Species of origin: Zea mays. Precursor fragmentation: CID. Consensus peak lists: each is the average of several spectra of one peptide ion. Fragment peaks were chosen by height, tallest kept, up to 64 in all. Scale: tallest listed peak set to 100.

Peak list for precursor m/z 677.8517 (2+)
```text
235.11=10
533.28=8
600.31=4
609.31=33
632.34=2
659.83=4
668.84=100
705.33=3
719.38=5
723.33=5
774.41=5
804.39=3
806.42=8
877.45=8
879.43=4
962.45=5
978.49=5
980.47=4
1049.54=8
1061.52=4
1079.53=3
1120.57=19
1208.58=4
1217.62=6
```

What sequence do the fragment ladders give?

For the precursor at m/z 677.8517 in charge state 2+, the neutral mass is 1353.689 Da.

y-ion series, C-terminus onward, starting at 19.018 (water plus a proton):
y 533.28: +514.26 = a gap, not read here
y 632.34: +99.06 = V
y 719.38: +87.04 = S
y 806.42: +87.04 = S
y 877.45: +71.03 = A
y 978.49: +101.04 = T
y 1049.54: +71.05 = A
y 1120.57: +71.03 = A
y 1217.62: +97.05 = P
From the end of the y ladder to the whole peptide (MH+): 137.08 = H

b ladder, starting at 1.007 for a proton, read from the N-terminus:
b2 235.11: +234.10 = a gap consistent with A + Y, or F + S, or H + P
b 723.33: +488.22 = a gap, not read here
b 879.43: +156.10 = a gap consistent with R, or G + V
b 980.47: +101.04 = T
b 1079.53: +99.06 = V
b 1208.58: +129.05 = E
Remainder from the last b ion to MH+ minus water: 128.11 = K

Between the cleavages of b 879.43 and y 533.28, by the precursor mass: 57.01 = G

The peptide that matches is HPAATASSVGTVEK, with a calculated mass of 1353.689 Da.

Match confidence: 0.99
Peak identities:
mz,ion
235.11,b2
533.28,y5
600.31,y13-H2O 2+
609.31,y13 2+
632.34,y6
668.84,p-H2O 2+
705.33,b8-H2O
719.38,y7
723.33,b8
804.39,b9-H2O
806.42,y8
877.45,y9
879.43,b10
962.45,b11-H2O
978.49,y10
980.47,b11
1049.54,y11
1061.52,b12-H2O
1079.53,b12
1120.57,y12
1208.58,b13
1217.62,y13